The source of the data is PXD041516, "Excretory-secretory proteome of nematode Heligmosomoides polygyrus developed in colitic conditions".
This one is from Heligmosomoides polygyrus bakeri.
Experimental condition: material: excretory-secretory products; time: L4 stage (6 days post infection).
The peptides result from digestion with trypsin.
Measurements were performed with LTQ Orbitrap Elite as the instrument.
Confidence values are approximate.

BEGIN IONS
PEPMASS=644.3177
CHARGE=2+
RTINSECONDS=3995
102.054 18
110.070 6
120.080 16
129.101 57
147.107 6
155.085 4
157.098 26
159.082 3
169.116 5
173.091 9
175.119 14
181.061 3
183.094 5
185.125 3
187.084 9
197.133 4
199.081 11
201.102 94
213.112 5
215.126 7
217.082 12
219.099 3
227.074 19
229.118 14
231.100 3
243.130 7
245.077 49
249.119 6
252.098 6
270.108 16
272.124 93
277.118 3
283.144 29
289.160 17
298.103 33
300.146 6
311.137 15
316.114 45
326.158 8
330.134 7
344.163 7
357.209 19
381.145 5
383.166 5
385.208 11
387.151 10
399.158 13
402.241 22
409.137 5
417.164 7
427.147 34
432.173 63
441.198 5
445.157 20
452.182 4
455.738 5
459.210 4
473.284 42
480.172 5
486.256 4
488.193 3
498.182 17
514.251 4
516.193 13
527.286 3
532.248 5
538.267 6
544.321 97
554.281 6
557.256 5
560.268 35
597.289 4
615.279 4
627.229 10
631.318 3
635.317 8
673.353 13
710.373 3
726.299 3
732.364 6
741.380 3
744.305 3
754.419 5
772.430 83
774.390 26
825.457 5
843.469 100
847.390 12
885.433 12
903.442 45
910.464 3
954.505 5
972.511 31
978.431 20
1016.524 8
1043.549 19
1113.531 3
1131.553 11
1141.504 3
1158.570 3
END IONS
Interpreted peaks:
- y(1) +R, 175.119
- y(2) +N, 289.160
- y(4) +AL, 473.284
- y(5) +A, 544.321
- y(7) +EV, 772.430
- y(8) +A, 843.469
- y(9) +E, 972.511
- y(10) +A, 1043.549
- y(11) +D, 1158.570
- b(2) +ED, 245.077
- b(3) +A, 316.114
- b(4) +E, 445.157
- b(5) +A, 516.193
- b(7) +EV, 744.305
- y(7)-H2O, 754.419
- y(8)-H2O, 825.457
- y(9)-H2O, 954.505
- b(3)-H2O, 298.103
- b(4)-H2O, 427.147
- b(5)-H2O, 498.182
- b(6)-H2O, 627.229
- b(7)-H2O, 726.299
- a(1), 102.054
- a(2), 217.082
- a(4), 417.164
- int. EV, 229.118
- int. AEA, 272.124
- int. DAEA, 387.151
Top candidate: EDAEAEVAALNR 0.90
Modifications: none
Chemical formula: C52H86N16O22
Theoretical neutral mass: 1286.6103 Da
Error: +8.2 ppm
Matched intensity: 49%
Cleavages seen: 9 of 11
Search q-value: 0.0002
Protein's organism: Heligmosomoides polygyrus
Observed mass: 1286.621 Da